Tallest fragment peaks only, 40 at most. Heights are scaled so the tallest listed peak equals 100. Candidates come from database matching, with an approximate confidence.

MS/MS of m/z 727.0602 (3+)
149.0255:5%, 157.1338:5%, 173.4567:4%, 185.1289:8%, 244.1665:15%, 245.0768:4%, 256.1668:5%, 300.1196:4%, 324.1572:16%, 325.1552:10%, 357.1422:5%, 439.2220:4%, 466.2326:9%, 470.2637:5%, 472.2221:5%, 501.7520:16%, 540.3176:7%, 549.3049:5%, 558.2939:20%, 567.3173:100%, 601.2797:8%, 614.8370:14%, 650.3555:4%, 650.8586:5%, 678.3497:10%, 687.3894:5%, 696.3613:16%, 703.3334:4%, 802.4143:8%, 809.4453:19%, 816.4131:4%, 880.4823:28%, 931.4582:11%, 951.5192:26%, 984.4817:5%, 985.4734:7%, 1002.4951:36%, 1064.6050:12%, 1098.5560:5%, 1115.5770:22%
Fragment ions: {"int AI-28": 157.1338, "int AI": 185.1289, "y2": 244.1665, "int DE": 245.0768, "int LAA": 256.1668, "int EPP": 324.1572, "b8^2+": 466.2326, "y4": 470.2637, "b9^2+": 501.7520, "b5": 540.3176, "y5-18": 549.3049, "b10^2+": 558.2939, "y5": 567.3173, "b11^2+": 614.8370, "b12^2+": 650.3555, "b12^2+ 13C": 650.8586, "y6-18": 678.3497, "b6": 687.3894, "y6": 696.3613, "b7": 802.4143, "y7": 809.4453, "y8": 880.4823, "b8": 931.4582, "y9": 951.5192, "b9-18": 984.4817, "b9-17": 985.4734, "b9": 1002.4951, "y10": 1064.6050, "b10-17": 1098.5560, "b10": 1115.5770}
Proposed peptide: (+27.99)-GLKNVFDEAILAALEPPEPK
Chance of being right: 0.55
Also possible: -

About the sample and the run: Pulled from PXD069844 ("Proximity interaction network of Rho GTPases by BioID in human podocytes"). Sample from Homo sapiens. The sample: material: immortalized podocytes, streptavidin pulldown; treatment: BioID bait Cdc42; genotype: wild type. The protein sample was treated with trypsin for digestion. Run on Orbitrap Fusion.